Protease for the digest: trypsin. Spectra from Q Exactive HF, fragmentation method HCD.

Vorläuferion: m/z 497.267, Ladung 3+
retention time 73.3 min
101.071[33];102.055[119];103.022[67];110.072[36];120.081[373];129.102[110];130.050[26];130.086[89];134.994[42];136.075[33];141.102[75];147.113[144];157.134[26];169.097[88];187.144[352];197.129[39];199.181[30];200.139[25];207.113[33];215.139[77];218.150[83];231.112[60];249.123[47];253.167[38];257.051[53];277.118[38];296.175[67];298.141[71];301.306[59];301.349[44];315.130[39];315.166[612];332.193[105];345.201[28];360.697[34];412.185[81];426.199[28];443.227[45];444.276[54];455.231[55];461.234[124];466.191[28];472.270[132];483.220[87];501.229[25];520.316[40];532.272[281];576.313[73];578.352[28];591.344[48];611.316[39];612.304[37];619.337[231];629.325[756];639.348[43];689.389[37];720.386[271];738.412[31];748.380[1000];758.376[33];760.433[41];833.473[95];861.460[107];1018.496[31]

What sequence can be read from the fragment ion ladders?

The uncharged mass of the precursor at m/z 497.267 (3+) is 1488.779 Da.

y ions in order from the C-terminus, measured from water plus a proton (19.018):
y1 147.113: +128.095 = K
y2 218.150: +71.037 = A
y3 332.193: +114.043 = N
y4 461.234: +129.041 = E
y5 532.272: +71.038 = A
y6 629.325: +97.053 = P
Last y ion to whole peptide (MH+): 860.46 = an unread stretch

Stepping through the b ions from the N-terminus, beginning from a proton (1.007):
b? 472.270: +471.263 = an unread stretch
b? 619.337: +147.067 = F
b? 748.380: +129.043 = E
b? 861.460: +113.080 = L/I

So far the sequence reads [gap 471.263]FELPAENAK, with masses in place of the unread parts. L is written for L/I.

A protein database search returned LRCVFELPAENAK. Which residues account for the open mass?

The gap of 471.263 is LRCV, calculated 471.263.
The whole peptide comes to 1488.776 Da, against 1488.779 measured.

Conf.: secure
Identified fragments:
mz,ion
102.055,imm(E)
120.081,imm(F)
129.102,y1-H2O
130.086,y1-NH3
141.102,internal-PA-CO
147.113,y1
169.097,internal-PA
200.139,y2-H2O
218.150,y2
249.123,internal-FE-CO
253.167,b2-NH3
277.118,internal-FE
298.141,internal-PAE
315.130,internal-AEN
315.166,y6^2+
332.193,y3
412.185,internal-PAEN
443.227,y4-H2O
444.276,a4
461.234,y4
472.270,b4
483.220,internal-PAENA
532.272,y5
591.344,a5
611.316,y6-H2O
612.304,y6-NH3
619.337,b5
629.325,y6
720.386,a6
748.380,b6
833.473,a7
861.460,b7